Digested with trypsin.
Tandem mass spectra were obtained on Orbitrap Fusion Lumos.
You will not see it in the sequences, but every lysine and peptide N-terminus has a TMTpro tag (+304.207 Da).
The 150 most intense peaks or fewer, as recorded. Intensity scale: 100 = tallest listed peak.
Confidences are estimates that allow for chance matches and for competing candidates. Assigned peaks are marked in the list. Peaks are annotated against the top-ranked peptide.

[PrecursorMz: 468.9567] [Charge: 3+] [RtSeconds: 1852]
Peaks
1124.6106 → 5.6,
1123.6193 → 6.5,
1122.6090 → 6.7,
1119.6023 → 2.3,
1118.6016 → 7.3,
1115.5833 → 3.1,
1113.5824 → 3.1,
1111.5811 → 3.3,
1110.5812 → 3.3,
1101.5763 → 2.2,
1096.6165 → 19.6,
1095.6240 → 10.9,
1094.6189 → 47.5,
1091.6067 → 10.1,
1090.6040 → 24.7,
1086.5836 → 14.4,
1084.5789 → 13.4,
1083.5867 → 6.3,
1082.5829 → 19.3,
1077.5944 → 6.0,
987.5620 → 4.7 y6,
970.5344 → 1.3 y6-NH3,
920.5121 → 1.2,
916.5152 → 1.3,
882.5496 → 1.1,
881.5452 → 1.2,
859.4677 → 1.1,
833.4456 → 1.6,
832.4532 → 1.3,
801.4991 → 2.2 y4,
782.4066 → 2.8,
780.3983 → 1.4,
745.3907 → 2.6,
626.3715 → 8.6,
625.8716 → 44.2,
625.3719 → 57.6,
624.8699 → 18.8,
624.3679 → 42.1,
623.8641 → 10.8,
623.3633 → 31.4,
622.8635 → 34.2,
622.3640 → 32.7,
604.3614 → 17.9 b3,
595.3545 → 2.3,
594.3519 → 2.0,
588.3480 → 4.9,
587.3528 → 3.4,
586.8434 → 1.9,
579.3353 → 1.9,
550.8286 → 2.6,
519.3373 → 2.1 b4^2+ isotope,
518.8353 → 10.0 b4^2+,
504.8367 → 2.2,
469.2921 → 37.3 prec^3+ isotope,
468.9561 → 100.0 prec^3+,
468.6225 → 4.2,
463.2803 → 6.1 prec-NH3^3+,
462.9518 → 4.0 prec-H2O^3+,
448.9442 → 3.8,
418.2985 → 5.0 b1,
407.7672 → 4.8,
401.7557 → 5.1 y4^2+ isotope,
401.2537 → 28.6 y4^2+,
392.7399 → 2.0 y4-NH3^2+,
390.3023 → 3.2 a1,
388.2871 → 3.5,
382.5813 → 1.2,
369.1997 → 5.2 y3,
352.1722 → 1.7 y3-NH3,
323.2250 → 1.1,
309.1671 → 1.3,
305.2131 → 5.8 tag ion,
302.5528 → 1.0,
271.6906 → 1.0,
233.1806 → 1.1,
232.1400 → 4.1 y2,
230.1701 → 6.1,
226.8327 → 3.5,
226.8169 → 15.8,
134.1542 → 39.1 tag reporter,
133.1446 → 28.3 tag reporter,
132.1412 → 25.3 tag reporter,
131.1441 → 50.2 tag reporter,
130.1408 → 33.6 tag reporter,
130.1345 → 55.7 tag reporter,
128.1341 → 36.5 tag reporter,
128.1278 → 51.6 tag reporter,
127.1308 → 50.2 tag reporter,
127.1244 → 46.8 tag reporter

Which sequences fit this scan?
1. IADKHGR - almost certain, 99%

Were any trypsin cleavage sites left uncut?
Yes, 1: after K4.